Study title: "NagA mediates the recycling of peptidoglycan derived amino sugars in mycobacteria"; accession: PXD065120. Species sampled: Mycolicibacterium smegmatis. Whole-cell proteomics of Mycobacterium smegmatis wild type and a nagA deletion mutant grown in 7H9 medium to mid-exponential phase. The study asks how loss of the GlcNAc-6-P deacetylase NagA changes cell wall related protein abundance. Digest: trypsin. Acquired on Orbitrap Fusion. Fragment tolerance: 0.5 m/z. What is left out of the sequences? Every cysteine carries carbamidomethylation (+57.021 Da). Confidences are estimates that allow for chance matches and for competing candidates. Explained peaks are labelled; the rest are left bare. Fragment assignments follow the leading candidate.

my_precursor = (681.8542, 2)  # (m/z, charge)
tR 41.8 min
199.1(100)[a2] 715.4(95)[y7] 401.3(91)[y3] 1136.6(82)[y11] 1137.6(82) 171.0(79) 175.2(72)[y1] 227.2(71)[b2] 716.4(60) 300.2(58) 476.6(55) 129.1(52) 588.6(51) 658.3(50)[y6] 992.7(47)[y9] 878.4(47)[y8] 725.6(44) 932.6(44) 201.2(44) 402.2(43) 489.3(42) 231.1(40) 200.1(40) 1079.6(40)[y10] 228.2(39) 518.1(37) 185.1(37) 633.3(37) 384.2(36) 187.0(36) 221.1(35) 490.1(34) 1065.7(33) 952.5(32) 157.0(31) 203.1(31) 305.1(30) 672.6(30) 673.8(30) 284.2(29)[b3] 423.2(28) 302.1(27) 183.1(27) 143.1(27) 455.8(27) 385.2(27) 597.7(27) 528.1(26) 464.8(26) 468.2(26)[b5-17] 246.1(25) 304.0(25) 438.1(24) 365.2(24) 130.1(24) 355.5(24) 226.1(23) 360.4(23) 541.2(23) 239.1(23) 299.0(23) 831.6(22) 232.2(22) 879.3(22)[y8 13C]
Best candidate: ILGSNYGSAVPER
Confidence: confident
Competing matches: none
Theoretical neutral mass: 1361.6939 Da | Error: -0.1 ppm | Intensity explained: 30% | Protein match: Alcohol dehydrogenase (MSMEI_1106, I7G4V7) | Location: 316-328 | Measured neutral mass: 1361.694 Da